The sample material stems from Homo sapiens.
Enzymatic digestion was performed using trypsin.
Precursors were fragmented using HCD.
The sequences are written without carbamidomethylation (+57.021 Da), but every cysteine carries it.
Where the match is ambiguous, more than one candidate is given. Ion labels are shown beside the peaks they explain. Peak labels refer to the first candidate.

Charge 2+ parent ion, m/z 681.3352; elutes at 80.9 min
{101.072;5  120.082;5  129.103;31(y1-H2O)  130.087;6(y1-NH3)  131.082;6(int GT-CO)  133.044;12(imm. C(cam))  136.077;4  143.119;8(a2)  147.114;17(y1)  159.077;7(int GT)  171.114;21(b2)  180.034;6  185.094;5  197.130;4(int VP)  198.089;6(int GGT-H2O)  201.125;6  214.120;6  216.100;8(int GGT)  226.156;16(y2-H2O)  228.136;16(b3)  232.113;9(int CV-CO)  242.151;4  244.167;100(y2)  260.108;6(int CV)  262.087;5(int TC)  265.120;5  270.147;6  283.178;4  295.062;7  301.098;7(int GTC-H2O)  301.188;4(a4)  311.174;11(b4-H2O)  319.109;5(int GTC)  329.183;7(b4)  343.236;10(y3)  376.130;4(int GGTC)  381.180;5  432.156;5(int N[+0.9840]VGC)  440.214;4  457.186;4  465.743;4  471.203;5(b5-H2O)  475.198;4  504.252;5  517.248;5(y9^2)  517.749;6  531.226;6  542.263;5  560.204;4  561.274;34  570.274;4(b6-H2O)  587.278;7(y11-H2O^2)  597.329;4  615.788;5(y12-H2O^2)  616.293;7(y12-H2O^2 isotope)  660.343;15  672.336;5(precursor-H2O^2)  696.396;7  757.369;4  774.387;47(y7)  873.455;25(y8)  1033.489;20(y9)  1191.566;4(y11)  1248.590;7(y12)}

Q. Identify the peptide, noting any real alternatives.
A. LGGTCVN[+0.9840]VGCVPK
Confidence in the match: 99%

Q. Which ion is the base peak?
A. m/z 244.167: y2, the last 2 residues (PK), charge 1+.

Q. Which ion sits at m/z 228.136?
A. At m/z 228.136: b3, corresponding to the first 3 residues (LGG), charge 1+.

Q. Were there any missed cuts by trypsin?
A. No, none.

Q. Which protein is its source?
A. Glutathione reductase, mitochondrial (GSR, P00390), residues 98 to 110.